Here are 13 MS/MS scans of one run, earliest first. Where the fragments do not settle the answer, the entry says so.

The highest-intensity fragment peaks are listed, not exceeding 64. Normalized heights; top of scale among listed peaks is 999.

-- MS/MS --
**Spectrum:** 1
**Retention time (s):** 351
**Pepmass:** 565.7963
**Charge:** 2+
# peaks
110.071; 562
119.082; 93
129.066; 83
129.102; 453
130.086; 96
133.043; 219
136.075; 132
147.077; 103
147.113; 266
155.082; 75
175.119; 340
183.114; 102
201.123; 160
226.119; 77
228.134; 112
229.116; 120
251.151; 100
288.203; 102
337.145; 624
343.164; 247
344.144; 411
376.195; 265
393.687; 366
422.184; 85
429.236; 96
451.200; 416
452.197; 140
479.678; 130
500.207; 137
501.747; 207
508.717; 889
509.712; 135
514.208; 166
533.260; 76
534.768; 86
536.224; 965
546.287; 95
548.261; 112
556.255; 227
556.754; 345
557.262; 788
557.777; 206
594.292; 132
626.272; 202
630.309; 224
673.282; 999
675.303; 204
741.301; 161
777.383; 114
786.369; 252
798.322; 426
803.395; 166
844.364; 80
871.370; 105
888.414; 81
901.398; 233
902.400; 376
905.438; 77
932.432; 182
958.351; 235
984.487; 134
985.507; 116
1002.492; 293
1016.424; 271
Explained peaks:
  147.113 y1 +K
  533.260 y4 +EQE
  630.309 y5 +P
  777.383 y6 +F
  905.438 y7 +Q
  1002.492 y8 +P
  501.747 y8 2+
  984.487 b8
  129.102 y1-H2O
  130.086 y1-NH3
  888.414 y7-NH3
Possible identities:
* KPQFPEQEK (prob. 90%)
Bonds covered: 6 of 8
Order taken from the database: E6-E8

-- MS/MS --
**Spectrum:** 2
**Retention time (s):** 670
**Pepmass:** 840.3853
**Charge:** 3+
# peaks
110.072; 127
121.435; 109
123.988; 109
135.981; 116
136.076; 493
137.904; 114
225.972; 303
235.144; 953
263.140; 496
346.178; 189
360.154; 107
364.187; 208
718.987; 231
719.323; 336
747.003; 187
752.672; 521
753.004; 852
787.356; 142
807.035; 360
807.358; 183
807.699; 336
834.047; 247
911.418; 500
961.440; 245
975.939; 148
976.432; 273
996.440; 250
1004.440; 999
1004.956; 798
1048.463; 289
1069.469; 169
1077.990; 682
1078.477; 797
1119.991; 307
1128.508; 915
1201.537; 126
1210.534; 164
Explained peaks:
  787.356 y7
  961.440 y9 +SS
  1048.463 y10 +S
  911.418 y18 2+
  975.939 y19 2+ +E
  1004.440 y20 2+ +G
  1077.990 y21 2+ +F
  718.987 y21 3+
  1128.508 y22 2+ +T
  752.672 y22 3+
  263.140 b2 +VY
  364.187 b3 +T
  1069.469 y21-NH3 2+
  1119.991 y22-NH3 2+
  1201.537 y23-NH3 2+
  346.178 b3-H2O
  235.144 a2
  834.047 precursor-H2O 3+
  110.072 imm. H
  136.076 imm. Y
  719.323 y21 3+ 13C
  753.004 y22 3+ 13C
Possible identities:
* VYTFGEGSHGQLGHSSSNNETGPR selected as M+1 (prob. 90%)
Bonds covered: 8 of 23
Order taken from the database: V1-Y2, G7-H14, N18-R24

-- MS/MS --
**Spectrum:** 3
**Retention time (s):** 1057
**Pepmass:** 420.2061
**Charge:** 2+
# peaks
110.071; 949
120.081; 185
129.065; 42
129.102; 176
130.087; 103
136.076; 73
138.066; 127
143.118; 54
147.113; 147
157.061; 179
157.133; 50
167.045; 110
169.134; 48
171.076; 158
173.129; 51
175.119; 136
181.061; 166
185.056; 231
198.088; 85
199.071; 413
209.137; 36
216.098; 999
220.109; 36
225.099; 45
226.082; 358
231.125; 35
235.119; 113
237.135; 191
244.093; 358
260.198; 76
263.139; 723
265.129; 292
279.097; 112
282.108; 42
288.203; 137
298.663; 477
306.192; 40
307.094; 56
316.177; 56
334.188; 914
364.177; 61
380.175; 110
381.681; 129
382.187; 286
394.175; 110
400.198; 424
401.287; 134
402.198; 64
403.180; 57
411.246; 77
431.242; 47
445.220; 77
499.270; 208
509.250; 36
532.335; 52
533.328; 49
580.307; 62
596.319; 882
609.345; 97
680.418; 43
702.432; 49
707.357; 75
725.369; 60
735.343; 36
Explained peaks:
  263.139 y2 +PF
  400.198 y3 +H
  499.270 y4 +V
  596.319 y5 +P
  298.663 y5 2+
  725.369 y6 +E
  244.093 b2 +NE
  382.187 y3-H2O
  707.357 y6-H2O
  226.082 b2-H2O
  216.098 a2
  235.119 internal-HP
  237.135 internal-VH
  334.188 internal-PVH
  431.242 internal-PVHP
  110.071 imm. H
  120.081 imm. F
Possible identities:
* NEPVHPF (prob. 98%)
Bonds covered: 5 of 6
Order taken from the database: P6-F7

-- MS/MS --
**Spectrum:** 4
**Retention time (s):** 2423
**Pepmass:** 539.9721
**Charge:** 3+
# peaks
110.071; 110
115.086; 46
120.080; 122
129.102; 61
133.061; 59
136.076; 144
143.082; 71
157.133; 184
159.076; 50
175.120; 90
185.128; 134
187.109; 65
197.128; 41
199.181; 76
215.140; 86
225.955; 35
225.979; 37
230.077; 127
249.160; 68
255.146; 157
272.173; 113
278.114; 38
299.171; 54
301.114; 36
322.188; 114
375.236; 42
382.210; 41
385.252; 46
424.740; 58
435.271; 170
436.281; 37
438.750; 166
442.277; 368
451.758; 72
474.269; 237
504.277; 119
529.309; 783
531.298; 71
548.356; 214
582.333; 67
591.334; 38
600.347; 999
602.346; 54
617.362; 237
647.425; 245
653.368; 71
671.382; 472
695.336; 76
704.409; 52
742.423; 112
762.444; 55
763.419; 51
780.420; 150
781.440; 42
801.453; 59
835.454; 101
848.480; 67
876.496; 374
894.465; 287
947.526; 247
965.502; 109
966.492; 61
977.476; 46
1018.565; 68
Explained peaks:
  175.120 y1 +R
  272.173 y2 +P
  385.252 y3 +L
  442.277 y4 +G
  529.309 y5 +S
  600.347 y6 +A
  671.382 y7 +A
  742.423 y8 +A
  185.128 b2 +AL
  322.188 b3 +H
  435.271 b4 +I
  548.356 b5 +L
  647.425 b6 +V
  762.444 b7 +N(deam)
  876.496 b8 +N
  438.750 b8 2+
  947.526 b9 +A
  474.269 b9 2+
  1018.565 b10 +A
  255.146 y2-NH3
  582.333 y6-H2O
  653.368 y7-H2O
  157.133 a2
  115.086 internal-AA-CO
  143.082 internal-AA
  159.076 internal-AS
  230.077 internal-N(deam)N
  301.114 internal-N(deam)NA
  110.071 imm. H
Possible identities:
* ALHILVN(deam)NAAASGLPR (prob. 85%)
* ALHILVNN(deam)AAASGLPR (prob. 10%)
Bonds covered: 14 of 15
Order taken from the database: A1-L2

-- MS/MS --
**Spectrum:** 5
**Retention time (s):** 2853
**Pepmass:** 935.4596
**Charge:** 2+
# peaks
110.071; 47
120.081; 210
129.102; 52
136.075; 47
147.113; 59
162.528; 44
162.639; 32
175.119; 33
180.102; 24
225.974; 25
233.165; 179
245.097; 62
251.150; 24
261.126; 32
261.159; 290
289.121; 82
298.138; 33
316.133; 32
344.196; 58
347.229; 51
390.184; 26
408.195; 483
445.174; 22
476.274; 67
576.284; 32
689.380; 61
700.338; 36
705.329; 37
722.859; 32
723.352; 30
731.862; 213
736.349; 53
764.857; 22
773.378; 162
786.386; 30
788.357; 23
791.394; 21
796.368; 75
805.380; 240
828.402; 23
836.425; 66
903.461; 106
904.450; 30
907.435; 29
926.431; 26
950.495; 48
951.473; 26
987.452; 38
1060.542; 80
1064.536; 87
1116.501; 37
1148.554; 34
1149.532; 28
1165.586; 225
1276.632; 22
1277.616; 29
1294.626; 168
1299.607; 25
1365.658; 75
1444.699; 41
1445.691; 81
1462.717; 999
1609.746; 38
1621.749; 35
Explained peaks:
  147.113 y1 +K
  347.229 y3 +SL
  476.274 y4 +E
  689.380 y6 +NV
  950.495 y8 +NF
  1064.536 y9 +N
  1165.586 y10 +T
  1294.626 y11 +E
  1365.658 y12 +A
  1462.717 y13 +P
  731.862 y13 2+
  1609.746 y14 +M(ox)
  805.380 y14 2+
  261.159 b2 +FI
  408.195 b3 +M(ox)
  576.284 b5 +PA
  705.329 b6 +E
  129.102 y1-H2O
  1148.554 y10-NH3
  1444.699 y13-H2O
  1445.691 y13-NH3
  722.859 y13-H2O 2+
  723.352 y13-NH3 2+
  773.378 y14-CH4SO 2+
  796.368 y14-H2O 2+
  344.196 b3-CH4SO
  390.184 b3-H2O
  788.357 b7-H2O
  233.165 a2
  903.461 precursor-CH4SO 2+
  245.097 internal-M(ox)P
  261.126 internal-IM(ox)
  298.138 internal-PAE
  316.133 internal-M(ox)PA
  445.174 internal-M(ox)PAE
  120.081 imm. F
Possible identities:
* FIM(ox)PAETNNFNVESLK (prob. 99%)
Bonds covered: 11 of 15
Order taken from the database: F1-I2, N9-F10, N11-V12, S14-L15

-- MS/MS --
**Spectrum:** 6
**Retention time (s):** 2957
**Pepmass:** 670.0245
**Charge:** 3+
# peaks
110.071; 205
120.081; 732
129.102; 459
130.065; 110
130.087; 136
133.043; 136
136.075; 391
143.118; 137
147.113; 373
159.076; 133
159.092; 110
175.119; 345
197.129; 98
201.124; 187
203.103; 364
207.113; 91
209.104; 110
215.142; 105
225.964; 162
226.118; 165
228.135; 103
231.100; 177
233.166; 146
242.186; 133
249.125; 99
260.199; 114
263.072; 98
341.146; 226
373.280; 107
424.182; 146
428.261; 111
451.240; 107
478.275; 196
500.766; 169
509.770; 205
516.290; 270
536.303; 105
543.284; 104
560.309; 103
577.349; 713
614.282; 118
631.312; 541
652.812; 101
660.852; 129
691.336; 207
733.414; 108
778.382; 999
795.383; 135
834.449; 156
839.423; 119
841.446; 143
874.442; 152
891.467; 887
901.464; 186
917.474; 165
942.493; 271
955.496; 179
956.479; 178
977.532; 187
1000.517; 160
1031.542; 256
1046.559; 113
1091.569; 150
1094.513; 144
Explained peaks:
  175.119 y1 +R
  516.290 y4 +NNI
  631.312 y5 +N(deam)
  778.382 y6 +F
  891.467 y7 +L
  1091.569 y9 +TV
  209.104 b2 +AH
  478.275 b5 +IGV
  577.349 b6 +V
  917.474 b9 +PQD
  509.770 b10 2+ +T
  614.282 y5-NH3
  874.442 y7-NH3
  1000.517 b10-H2O
  500.766 b10-H2O 2+
  197.129 internal-VP
  201.124 internal-TV
  226.118 internal-PQ
  228.135 internal-NI
  341.146 internal-PQD
  110.071 imm. H
  120.081 imm. F
Possible identities:
* AHIGVVPQDTVLFN(deam)NNIR (prob. 90%)
Bonds covered: 10 of 17
Order taken from the database: A1-H2, I3-V5, P7-D9, N15-I17

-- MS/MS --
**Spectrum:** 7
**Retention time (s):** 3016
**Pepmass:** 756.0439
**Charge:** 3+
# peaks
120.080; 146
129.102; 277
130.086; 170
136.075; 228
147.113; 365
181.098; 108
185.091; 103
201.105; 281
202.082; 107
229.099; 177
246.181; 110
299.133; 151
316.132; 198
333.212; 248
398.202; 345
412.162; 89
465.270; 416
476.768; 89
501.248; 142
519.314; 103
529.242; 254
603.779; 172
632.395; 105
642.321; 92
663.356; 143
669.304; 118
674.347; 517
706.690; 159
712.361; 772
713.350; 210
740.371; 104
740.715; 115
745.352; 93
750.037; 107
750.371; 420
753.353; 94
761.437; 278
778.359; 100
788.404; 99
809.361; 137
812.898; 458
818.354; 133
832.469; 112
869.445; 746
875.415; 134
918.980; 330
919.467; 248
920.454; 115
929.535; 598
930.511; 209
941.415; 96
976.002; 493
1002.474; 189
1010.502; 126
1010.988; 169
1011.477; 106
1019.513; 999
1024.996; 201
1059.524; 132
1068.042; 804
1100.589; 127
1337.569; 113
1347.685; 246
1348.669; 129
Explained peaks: -
Possible identities: unknown

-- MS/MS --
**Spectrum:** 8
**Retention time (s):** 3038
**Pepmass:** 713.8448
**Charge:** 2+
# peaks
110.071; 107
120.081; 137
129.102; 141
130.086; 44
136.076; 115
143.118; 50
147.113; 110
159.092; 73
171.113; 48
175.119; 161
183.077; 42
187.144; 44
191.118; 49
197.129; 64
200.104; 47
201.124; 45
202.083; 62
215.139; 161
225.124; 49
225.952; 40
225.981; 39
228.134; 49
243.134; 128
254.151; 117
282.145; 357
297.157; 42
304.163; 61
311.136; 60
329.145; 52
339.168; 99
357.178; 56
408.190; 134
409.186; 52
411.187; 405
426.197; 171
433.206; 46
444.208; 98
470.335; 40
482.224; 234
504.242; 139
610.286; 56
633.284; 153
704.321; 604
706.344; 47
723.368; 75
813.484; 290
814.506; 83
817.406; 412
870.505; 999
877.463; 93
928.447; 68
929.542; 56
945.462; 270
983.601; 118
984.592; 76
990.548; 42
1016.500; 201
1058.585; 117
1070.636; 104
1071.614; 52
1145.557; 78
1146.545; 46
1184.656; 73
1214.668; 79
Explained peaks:
  175.119 y1 +R
  304.163 y2 +E
  433.206 y3 +E
  504.242 y4 +A
  633.284 y5 +E
  704.321 y6 +A
  817.406 y7 +I
  945.462 y8 +Q
  1016.500 y9 +A
  282.145 b3 +AN(-nh3)L
  411.187 b4 +E
  482.224 b5 +A
  610.286 b6 +Q
  723.368 b7 +I
  706.344 b7-NH3
  254.151 a3
  200.104 internal-AQ
  215.139 internal-LE-CO
  225.124 internal-LE-H2O
  243.134 internal-LE
  311.136 internal-EAQ-H2O
  329.145 internal-EAQ
Possible identities:
* AN(-nh3)LEAQIAEAEER (prob. 70%)

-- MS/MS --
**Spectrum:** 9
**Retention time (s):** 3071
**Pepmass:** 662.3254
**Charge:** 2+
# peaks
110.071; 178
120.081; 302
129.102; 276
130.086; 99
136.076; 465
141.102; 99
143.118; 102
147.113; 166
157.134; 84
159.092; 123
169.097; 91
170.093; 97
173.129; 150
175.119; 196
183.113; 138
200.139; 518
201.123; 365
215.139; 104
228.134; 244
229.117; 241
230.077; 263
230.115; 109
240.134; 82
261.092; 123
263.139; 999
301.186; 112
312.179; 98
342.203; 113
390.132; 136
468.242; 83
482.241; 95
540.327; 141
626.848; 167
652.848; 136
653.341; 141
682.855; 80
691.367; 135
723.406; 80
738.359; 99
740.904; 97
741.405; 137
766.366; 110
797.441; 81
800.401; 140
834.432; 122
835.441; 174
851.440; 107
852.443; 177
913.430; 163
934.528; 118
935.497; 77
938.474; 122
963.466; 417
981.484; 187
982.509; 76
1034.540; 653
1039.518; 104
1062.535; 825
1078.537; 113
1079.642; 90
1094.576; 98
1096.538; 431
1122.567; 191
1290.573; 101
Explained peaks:
  147.113 y1 +K
  723.406 y6
  852.443 y7 +E
  981.484 y8 +E
  1094.576 y9 +L
  230.077 b2 +NN(deam)
  129.102 y1-H2O
  130.086 y1-NH3
  834.432 y7-H2O
  963.466 y8-H2O
  482.241 y8-H2O 2+
  120.081 imm. F
Possible identities:
* NN(deam)LEETIQSFK (prob. 80%)
* N(deam)NLEETIQSFK (prob. 15%)

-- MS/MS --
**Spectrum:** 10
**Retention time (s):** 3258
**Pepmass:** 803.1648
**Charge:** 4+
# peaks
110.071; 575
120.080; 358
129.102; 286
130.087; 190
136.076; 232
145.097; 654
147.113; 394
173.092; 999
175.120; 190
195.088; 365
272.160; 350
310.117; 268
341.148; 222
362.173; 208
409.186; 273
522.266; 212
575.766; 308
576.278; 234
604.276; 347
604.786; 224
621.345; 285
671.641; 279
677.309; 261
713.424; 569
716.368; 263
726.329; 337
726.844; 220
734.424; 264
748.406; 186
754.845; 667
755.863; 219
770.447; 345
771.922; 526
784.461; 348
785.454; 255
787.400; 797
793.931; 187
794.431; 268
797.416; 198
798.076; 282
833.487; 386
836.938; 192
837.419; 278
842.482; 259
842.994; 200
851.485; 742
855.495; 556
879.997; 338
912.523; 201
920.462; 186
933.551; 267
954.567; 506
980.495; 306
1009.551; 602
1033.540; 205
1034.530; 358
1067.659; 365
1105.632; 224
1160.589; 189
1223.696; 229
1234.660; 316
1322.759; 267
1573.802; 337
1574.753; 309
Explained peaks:
  147.113 y1 +K
  713.424 y6
  784.461 y7 +A
  855.495 y8 +A
  954.567 y9 +V
  1067.659 y10 +I
  851.485 y16 2+
  173.092 b2 +TA
  272.160 b3 +V
  604.276 b10 2+
  754.845 b13 2+ +VSD
  677.309 b18 3+
  129.102 y1-H2O
  130.087 y1-NH3
  794.431 y15-NH3 2+
  842.482 y16-H2O 2+
  145.097 a2
  341.148 internal-PEN
  362.173 internal-FDV
  522.266 internal-VIDH(cam)
  110.071 imm. H
  120.080 imm. F
Possible identities:
* TAVIDH(cam)HNFDVSDPGEHTLIVAAPENLLK (prob. 15%)
* TAVIDHH(cam)NFDVSDPGEHTLIVAAPENLLK (prob. 15%)

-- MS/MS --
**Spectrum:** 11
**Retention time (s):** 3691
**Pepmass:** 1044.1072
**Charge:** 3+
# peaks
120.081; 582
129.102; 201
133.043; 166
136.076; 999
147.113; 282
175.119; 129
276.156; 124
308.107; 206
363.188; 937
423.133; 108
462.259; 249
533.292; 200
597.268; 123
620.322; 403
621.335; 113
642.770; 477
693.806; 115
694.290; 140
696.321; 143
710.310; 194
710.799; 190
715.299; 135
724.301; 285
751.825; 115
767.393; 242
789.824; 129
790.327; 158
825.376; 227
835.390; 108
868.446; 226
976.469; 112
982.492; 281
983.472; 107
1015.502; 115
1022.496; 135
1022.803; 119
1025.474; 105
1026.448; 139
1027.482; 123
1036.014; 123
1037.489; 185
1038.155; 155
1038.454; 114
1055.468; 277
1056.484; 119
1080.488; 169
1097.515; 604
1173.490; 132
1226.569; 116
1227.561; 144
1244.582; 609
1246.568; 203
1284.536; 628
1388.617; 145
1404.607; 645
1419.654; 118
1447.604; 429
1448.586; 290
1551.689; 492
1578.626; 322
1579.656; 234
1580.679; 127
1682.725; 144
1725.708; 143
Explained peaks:
  147.113 y1 +K
  276.156 y2 +E
  363.188 y3 +S
  462.259 y4 +V
  533.292 y5 +A
  620.322 y6 +S
  767.393 y7 +F
  868.446 y8 +T
  982.492 y9 +N
  1097.515 y10 +D
  1244.582 y11 +F
  1404.607 y12 +C(cam)
  1551.689 y13 +F
  1682.725 y14 +M
  597.268 b6
  696.321 b7 +V
  825.376 b8 +E
  1055.468 b10 +TE
  1284.536 b13 +GGD
  642.770 b13 2+
  1447.604 b14 +Y
  724.301 b14 2+
  1578.626 b15 +M
  789.824 b15 2+
  1725.708 b16 +F
  129.102 y1-H2O
  1080.488 y10-NH3
  1226.569 y11-H2O
  1227.561 y11-NH3
  693.806 y12-H2O 2+
  694.290 y12-NH3 2+
  715.299 b14-H2O 2+
  308.107 internal-FC(cam)
  423.133 internal-C(cam)FD
  120.081 imm. F
  133.043 imm. C(cam)
  136.076 imm. Y
  790.327 b15 2+ 13C
Possible identities:
* SDGVHTVETEGGDYMFC(cam)FDNTFSAVSEK selected as M+1 (prob. 99%)
Bonds covered: 19 of 27
Protein's organism: Scophthalmus maximus
Order taken from the database: S1-T6, T9-E10, G11-D13

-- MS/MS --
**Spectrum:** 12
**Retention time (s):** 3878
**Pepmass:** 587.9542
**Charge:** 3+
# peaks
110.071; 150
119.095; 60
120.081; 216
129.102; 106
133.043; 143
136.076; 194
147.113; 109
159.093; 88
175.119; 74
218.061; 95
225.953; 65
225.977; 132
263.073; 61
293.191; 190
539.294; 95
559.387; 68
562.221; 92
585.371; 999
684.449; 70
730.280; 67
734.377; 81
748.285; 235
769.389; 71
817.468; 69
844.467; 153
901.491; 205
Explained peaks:
  175.119 y1 +R
  585.371 y5
  293.191 y5 2+
  684.449 y6 +V
  844.467 y7 +C(cam)
  901.491 y8 +G
  263.073 b2 +M(ox)D
  562.221 b5 +DLA
  748.285 b7 +GE
  730.280 b7-H2O
  218.061 internal-GC(cam)
  133.043 imm. C(cam)
Possible identities:
* M(ox)DDLAGEIGC(cam)VPSLLR (prob. 99%)
Bonds covered: 8 of 15
Order taken from the database: M1-D2, D3-A5, G6-E7, P12-L15

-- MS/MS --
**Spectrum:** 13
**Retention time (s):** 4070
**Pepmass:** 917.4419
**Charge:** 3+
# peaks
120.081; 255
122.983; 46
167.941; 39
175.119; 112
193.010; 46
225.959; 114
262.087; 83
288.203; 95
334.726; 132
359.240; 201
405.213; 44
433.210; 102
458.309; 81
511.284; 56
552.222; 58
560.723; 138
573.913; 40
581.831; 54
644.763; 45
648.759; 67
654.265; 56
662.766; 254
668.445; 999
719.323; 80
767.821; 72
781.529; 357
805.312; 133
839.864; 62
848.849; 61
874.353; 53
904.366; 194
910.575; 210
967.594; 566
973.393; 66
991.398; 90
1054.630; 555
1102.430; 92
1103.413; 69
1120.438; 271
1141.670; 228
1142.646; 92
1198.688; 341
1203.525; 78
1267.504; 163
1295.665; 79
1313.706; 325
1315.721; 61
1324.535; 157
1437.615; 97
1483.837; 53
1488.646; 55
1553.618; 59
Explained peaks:
  175.119 y1 +R
  288.203 y2 +I
  359.240 y3 +A
  458.309 y4 +V
  668.445 y6 +PL
  334.726 y6 2+
  781.529 y7 +L
  910.575 y8 +E
  967.594 y9 +G
  1054.630 y10 +S
  1141.670 y11 +S
  1198.688 y12 +G
  1313.706 y13 +D
  262.087 b2 +NM(ox)
  904.366 b7
  991.398 b8 +S
  1120.438 b9 +E
  560.723 b9 2+
  1267.504 b10 +F
  1324.535 b11 +G
  662.766 b11 2+
  1437.615 b12 +L
  848.849 b15 2+ +DGS
  973.393 b8-H2O
  1102.430 b9-H2O
  1103.413 b9-NH3
  1488.646 b13-CH4SO
  767.821 b13-H2O 2+
  433.210 internal-FGLD
  120.081 imm. F
Possible identities:
* NM(ox)FSH(cam)DVSEFGLDGSSGELPLVAIR (prob. 60%)
* NM(ox)FSHD(cam)VSEFGLDGSSGELPLVAIR (prob. 10%)

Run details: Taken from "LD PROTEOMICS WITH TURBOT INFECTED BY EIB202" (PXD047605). Sample source (organism): Scophthalmus maximus. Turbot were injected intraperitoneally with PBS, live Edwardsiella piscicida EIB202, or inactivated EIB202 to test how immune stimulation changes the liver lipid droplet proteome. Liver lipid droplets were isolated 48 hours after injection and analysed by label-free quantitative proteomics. Proteolytic enzyme: trypsin. Measured on Q Exactive HF (HCD).